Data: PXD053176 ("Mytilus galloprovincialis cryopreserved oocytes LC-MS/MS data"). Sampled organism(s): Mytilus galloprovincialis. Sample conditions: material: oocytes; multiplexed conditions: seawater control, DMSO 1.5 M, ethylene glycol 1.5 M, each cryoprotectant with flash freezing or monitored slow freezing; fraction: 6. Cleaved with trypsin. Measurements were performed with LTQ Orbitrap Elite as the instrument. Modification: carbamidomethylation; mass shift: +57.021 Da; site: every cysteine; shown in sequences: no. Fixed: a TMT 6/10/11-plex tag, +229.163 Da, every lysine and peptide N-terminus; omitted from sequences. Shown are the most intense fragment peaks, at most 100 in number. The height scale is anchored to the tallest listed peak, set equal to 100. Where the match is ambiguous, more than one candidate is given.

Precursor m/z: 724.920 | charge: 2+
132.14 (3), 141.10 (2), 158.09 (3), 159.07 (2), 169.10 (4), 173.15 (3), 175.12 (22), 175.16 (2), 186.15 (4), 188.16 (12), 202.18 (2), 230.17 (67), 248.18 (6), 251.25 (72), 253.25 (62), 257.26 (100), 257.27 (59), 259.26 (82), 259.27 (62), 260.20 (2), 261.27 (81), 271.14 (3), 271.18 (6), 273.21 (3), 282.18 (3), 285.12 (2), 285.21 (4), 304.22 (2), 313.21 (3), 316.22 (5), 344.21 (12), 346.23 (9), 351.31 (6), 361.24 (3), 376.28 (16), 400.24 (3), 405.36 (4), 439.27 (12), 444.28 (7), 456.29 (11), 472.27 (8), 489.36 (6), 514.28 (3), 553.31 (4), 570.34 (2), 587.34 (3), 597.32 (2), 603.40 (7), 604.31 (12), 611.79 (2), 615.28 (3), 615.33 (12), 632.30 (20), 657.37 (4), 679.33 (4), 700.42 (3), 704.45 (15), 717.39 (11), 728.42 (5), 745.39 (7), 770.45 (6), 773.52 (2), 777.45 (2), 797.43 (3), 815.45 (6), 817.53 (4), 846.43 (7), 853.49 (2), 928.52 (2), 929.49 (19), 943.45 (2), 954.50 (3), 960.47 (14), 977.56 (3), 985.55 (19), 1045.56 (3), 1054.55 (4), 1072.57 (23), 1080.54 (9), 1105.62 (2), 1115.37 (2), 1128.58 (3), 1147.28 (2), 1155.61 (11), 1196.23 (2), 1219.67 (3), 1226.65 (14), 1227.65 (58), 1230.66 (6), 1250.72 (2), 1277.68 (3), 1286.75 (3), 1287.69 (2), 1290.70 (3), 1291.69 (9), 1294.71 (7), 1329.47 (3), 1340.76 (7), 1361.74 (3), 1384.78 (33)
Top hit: NQCITNLK
Chance of being right: 90%
Modified residues: only the fixed ones
Molecular formula: C56[13C]8H111N15[15N]2O18S
Share of listed intensity explained: 19%
Cleavages seen: 7 of 7
Measured neutral mass: 1447.825 Da
Marked peaks: 230.17 [whole tag] | 316.22 [a1] | 344.21 [b1] | 376.28 [y1] | 444.28 [a2] | 472.27 [b2] | 489.36 [y2] | 553.31 [y7++] | 603.40 [y3] | 604.31 [a3] | 615.28 [b3-NH3] | 632.30 [b3] | 704.45 [y4] | 717.39 [a4] | 745.39 [b4] | 817.53 [y5] | 846.43 [b5] | 943.45 [b6-NH3] | 960.47 [b6] | 977.56 [y6] | 1105.62 [y7]